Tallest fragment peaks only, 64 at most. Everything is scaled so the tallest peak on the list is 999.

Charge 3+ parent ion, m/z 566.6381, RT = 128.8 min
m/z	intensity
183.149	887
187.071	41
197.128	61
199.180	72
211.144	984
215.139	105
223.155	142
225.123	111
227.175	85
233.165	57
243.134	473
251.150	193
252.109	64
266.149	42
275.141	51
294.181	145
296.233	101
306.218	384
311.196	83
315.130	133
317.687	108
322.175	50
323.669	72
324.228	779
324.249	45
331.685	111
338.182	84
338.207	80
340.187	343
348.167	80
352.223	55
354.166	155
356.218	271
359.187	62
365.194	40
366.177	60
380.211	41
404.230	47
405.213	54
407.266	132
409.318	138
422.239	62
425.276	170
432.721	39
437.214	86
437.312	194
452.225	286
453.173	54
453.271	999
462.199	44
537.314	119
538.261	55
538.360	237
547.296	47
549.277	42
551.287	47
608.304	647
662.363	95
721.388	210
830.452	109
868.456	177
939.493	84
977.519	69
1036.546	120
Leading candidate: SIHNIPPAFIGEQFK (confident)
Modified residues: none
Calculated mass: 1696.8937 Da
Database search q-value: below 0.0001
Organism: Chlorobaculum tepidum
Neutral mass: 1696.892 Da
Residues whose order the peaks leave open: S1-H3, I5-P6, F14-K15
Ions assigned:
y2	294.181
y3	422.239
y4	551.287
y5	608.304
y6	721.388
y7	868.456
y8	939.493
y9	1036.546
b3	338.182
b4	452.225
b6	662.363
b6(2+)	331.685
b7(2+)	380.211
b8	830.452
b9	977.519
y3-18	404.230
y3-17	405.213
b5-18	547.296
PPA internal	266.149
GEQ internal	315.130
IHN internal	365.194
GEQF internal	462.199

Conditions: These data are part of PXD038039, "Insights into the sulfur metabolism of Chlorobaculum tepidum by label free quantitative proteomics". Material from Chlorobaculum tepidum TLS was analysed. Sample details: material: whole cell lysate; time: 40 hours post incubation. Proteolytic enzyme: trypsin. The fragments were produced by HCD.